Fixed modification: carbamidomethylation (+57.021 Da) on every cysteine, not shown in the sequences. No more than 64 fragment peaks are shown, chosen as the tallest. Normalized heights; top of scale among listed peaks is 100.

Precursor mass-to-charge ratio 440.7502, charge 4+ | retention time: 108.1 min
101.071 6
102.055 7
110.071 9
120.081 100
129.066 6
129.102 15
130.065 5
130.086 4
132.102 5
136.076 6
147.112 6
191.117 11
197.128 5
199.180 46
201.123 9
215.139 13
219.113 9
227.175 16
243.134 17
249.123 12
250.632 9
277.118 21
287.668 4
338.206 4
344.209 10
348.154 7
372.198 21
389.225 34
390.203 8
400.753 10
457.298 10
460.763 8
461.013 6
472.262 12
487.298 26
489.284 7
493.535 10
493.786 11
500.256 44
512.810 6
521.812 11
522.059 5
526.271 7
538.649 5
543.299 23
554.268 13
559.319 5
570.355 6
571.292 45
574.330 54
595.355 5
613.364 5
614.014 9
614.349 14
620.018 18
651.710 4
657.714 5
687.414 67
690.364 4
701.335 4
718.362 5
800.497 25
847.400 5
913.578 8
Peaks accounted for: Q immonium at 101.071; E immonium at 102.055; F immonium at 120.081; y1-H2O at 129.102; y1-NH3 at 130.086; y1 at 147.112; AF-CO internal at 191.117; LI-CO internal at 199.180; LS internal at 201.123; EL-CO internal at 215.139; AF internal at 219.113; LI internal at 227.175; EL internal at 243.134; FE-CO internal at 249.123; b5^2 at 250.632; FE internal at 277.118; y5^2 at 287.668; y6^2 at 344.209; AFE internal at 348.154; b4 at 372.198; FEL internal at 390.203; y7^2 at 400.753; y8^2 at 457.298; a5 at 472.262; y4 at 487.298; b5 at 500.256; y9-H2O^2 at 512.810; y9^2 at 521.812; a6 at 543.299; b6-NH3 at 554.268; b6 at 571.292; y5 at 574.330; y10^2 at 595.355; y6 at 687.414; a7 at 690.364; b7-NH3 at 701.335; b7 at 718.362; y7 at 800.497; b8 at 847.400; y8 at 913.578
Candidates:
#1 RASGQAFELILSPRSK (prob. 99%)
Elemental formula: C77H130N24O23 | Calculated mass: 1758.9741 Da | Mass error: -1.3 ppm | Explained intensity: 78% | Backbone bonds with an ion: 10 of 15 | Species: Homo sapiens | Observed mass: 1758.972 Da

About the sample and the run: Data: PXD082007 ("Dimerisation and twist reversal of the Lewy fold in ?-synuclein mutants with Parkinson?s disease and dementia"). The sample derives from Homo sapiens. Conditions of this sample: material: brain; extract: sarkosyl-insoluble fraction; method: label-free LC-MS/MS, Q Exactive Plus. enzyme=trypsin. Fragmentation | HCD.